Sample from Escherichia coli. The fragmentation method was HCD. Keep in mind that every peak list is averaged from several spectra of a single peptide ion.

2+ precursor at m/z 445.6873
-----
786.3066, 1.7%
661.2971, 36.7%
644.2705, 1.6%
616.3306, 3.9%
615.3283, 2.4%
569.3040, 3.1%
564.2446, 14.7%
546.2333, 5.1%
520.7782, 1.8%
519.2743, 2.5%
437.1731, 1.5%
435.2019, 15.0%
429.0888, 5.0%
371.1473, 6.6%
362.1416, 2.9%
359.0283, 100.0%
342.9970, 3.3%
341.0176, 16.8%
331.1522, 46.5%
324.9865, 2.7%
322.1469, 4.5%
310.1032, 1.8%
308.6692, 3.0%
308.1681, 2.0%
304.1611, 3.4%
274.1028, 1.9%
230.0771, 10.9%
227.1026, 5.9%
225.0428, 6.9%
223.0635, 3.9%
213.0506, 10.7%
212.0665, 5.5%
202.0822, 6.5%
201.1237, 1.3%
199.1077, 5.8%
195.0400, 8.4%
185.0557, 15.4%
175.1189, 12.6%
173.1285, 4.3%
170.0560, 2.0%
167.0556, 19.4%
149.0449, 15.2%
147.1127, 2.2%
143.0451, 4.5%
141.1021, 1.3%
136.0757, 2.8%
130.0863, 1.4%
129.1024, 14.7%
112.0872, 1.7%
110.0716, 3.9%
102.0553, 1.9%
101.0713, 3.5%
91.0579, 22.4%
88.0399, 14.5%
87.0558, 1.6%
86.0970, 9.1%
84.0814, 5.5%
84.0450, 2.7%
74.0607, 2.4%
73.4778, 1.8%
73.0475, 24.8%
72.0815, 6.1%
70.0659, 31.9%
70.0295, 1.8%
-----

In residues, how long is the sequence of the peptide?
7 residues.

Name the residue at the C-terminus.
R (arginine).

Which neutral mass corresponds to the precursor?
It comes to 889.360 Da, via (m/z − 1.00728) × 2.

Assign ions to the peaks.
175.1189 → y1
304.1611 → y2
435.2019 → y3
564.2446 → y4
661.2971 → y5
331.1522 → y5²⁺
230.0771 → b2
546.2333 → y4-H2O
644.2705 → y5-NH3
322.1469 → y5-H2O²⁺
212.0665 → b2-H2O
213.0506 → b2-NH3
310.1032 → b3-NH3
88.0399 → a1
202.0822 → a2
437.1731 → p-NH3²⁺
70.0659 → Imm-P
84.0450 → Imm-E-H2O
87.0558 → Imm-N
102.0553 → Imm-E
112.0872 → Imm-R-NH3

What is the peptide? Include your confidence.
DNPEMER
Confidence in the match: 99%